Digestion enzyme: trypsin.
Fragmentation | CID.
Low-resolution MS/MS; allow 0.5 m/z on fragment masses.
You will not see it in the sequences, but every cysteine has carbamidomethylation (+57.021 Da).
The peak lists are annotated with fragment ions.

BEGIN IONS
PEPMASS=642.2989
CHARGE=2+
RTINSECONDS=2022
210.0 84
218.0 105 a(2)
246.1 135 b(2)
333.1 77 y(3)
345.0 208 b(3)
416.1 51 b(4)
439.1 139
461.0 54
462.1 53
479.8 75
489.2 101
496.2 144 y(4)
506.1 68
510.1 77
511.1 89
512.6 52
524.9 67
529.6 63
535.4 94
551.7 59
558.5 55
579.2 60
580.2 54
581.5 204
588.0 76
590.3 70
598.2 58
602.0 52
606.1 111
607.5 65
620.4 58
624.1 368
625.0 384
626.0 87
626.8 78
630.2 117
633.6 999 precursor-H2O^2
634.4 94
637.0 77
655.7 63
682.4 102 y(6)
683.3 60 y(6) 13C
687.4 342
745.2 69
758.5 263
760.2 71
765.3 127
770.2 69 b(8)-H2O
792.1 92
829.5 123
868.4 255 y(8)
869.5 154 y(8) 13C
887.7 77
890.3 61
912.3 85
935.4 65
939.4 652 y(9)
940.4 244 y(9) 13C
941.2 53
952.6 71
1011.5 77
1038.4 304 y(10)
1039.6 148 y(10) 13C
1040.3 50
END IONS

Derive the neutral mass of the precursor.
Neutral mass = 2 × (m/z − 1.00728) = 1282.583 Da.

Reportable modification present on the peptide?
No, none.

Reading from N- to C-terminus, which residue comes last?
Lysine (K)

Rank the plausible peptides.
NMVAGESVYGEK (confidence 0.99)